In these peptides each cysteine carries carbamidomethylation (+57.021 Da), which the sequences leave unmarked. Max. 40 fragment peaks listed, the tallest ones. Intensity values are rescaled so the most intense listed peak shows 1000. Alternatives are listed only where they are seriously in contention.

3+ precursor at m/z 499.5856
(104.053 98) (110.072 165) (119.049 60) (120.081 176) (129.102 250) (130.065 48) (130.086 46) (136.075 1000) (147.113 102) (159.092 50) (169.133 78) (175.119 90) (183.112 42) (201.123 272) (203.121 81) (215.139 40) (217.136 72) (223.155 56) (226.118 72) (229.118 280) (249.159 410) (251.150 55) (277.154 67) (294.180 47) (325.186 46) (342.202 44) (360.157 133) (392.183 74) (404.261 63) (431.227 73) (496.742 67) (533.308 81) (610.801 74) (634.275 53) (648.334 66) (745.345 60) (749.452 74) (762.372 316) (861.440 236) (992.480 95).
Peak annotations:
147.11 → y1 +K
404.26 → y3 +TR
533.31 → y4 +E
648.33 → y5 +D
762.37 → y6 +N
861.44 → y7 +V
431.23 → y7²⁺
992.48 → y8 +M
496.74 → y8²⁺
610.80 → y10²⁺ +DL
277.15 → b2 +YL
392.18 → b3 +D
129.10 → y1-H2O
130.09 → y1-NH3
745.35 → y6-NH3
249.16 → a2
201.12 → LD-CO internal
229.12 → LD internal
342.20 → LDL internal
360.16 → DLM internal
104.05 → Imm-M
136.08 → Imm-Y
Rank 1: YLDLMVNDETRK
Match confidence: 0.99
Formula: C64H105N17O22S
Error: +0.6 ppm
Bonds covered: 9 of 11
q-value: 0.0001
Organism: Toxoplasma gondii
Precursor neutral mass: 1495.735 Da
Stretches of unproven order: Y1-L2, T10-R11

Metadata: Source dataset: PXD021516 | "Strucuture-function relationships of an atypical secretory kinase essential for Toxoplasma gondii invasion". The origin of the sample is Toxoplasma gondii GT1. Digestion of the proteins employed trypsin. The measurements were made on Q Exactive Plus.